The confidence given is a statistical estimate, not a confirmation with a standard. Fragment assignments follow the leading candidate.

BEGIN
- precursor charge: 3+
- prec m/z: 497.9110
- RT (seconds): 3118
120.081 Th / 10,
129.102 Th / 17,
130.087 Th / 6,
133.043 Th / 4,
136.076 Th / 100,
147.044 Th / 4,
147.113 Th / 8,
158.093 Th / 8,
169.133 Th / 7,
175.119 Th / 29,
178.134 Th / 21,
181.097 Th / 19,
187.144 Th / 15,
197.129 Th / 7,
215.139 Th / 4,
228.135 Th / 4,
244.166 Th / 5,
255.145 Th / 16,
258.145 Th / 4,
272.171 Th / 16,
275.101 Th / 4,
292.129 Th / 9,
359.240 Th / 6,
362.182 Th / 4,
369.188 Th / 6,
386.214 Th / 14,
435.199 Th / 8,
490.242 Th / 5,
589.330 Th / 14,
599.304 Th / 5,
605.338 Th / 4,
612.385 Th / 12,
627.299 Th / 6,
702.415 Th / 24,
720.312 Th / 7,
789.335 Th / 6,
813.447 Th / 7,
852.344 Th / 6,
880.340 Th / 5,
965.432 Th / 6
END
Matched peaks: 133.04 is immonium C(cam), 136.08 is immonium Y, 158.09 is y1-NH3, 175.12 is y1, 228.14 is internal LN, 255.15 is y2-NH3, 272.17 is y2, 369.19 is y3-NH3, 386.21 is y3, 435.20 is b3, 612.39 is y5, 720.31 is b6, 852.34 is a7, 880.34 is b7
Ranking:
1. YDRPMGC[Carbamidomethyl]LLNPR (99%)
Mods: carbamidomethylation on C7 | Molecular formula: C63H102N20O18S2 | Calculated monoisotopic mass: 1490.7122 Da | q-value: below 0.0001 | Source protein: ABC-type dipeptide transporter (dppD, B4EZ84) | Residues: 278-289 | Observed mass: 1490.711 Da | Residues the ladder does not order: Y1-R3, P4-G6

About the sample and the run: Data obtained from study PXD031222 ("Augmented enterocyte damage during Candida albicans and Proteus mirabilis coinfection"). Species listed for the study: Candida albicans and Proteus mirabilis HI4320. Proteins were cut into peptides with trypsin. Measurements were performed with Q Exactive HF as the instrument.